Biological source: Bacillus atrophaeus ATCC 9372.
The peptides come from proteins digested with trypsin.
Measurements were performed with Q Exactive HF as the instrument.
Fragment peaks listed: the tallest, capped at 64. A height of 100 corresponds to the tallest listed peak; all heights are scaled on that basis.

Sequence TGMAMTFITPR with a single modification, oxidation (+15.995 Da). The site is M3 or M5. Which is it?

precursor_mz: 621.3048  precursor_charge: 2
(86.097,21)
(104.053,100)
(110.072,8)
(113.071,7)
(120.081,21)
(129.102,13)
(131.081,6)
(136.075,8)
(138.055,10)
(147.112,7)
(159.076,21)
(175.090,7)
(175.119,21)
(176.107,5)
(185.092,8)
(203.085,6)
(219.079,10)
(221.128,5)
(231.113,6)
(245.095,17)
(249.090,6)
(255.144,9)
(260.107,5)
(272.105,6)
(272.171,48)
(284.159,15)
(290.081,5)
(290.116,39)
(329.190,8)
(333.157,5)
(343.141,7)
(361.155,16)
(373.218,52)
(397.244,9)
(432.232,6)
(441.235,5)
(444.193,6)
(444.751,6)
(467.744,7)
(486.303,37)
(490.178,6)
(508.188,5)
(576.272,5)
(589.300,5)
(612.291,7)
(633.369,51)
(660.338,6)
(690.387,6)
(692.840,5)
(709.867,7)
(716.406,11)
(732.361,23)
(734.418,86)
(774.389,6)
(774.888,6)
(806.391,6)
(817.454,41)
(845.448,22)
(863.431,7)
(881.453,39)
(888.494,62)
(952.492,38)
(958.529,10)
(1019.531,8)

The modification lies on M5, hence TGMAM(+15.99)TFITPR. Placement on M5 fits b3 at 290.116, y7 at 881.453 and y8 at 952.492; placement on M3 does not.

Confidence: 99%
Fragment annotation:
y1: 175.119
y2: 272.171
y3: 373.218
y4: 486.303
y5: 633.369
y6: 734.418
y7: 881.453
y7^2+: 441.235
y8: 952.492
b2: 159.076
b3: 290.116
b4: 361.155
b5: 508.188
y2-NH3: 255.144
y6-H2O: 716.406
y7-CH4SO: 817.454
y8-CH4SO: 888.494
y8-H2O^2+: 467.744
y9-CH4SO: 1019.531
b3-H2O: 272.105
b4-H2O: 343.141
b5-CH4SO: 444.193
b5-H2O: 490.178
a2: 131.081
a4: 333.157
parent-CH4SO^2+: 589.300
int MA-CO: 175.090
int MA: 203.085
int AM(+15.99): 219.079
int M(+15.99)T: 249.090
int GMA: 260.107
Imm-L/I: 86.097
Imm-M: 104.053
Imm-F: 120.081
Further peaks fit a co-eluting peptide: SPVILGVSEGAGR (2+), giving b2 185.092, b3 284.159, b4 397.244, y6 576.272, y8 732.361, y9 845.448, y10 958.529